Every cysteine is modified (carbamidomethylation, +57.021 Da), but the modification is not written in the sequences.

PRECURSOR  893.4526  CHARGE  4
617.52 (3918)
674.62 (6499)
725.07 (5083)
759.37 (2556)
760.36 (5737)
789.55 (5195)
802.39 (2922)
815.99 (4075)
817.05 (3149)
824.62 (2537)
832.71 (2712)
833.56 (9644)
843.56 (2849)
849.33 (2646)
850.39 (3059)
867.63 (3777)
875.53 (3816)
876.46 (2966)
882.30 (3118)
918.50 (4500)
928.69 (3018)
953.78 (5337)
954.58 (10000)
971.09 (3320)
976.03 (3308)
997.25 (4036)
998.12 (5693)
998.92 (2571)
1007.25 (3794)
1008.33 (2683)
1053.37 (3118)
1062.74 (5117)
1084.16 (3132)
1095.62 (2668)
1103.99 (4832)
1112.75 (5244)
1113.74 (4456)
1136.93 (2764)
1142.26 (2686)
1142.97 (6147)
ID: DVFQAAGVPVKFEEIYLSETNPSMSANLDTAVK
Probability: 90%
Mods: none
Molecular formula: C159H248N38O53S
Error: +6.0 ppm
Share of listed intensity explained: 21%
Cleavages seen: 6 of 32
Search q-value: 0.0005
Order not fixed by the main ion series: D1-V8, P9-E14, Y16-L17, S18-M24, S25-A26, N27-K33
What each peak is:
b14^2	759.37
y7	760.36
b15^2	815.99
y16^2	832.71
y9	918.50
y25^3	928.69
y18^2	971.09
b11-17	1095.62
b20^2 or b11	1112.75

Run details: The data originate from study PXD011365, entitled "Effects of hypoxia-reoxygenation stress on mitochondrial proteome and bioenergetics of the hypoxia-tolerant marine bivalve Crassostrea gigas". This sample is of Magallana gigas origin. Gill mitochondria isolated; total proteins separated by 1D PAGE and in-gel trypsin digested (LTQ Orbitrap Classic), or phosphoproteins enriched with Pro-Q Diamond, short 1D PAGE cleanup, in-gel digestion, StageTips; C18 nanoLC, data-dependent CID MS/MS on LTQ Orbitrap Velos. Sample conditions: material: gill mitochondria; extract: phosphoprotein-enriched mitochondrial proteins. Proteins were proteolysed with trypsin. Fragmentation technique: CID. Fragment m/z values are accurate only to about 0.5.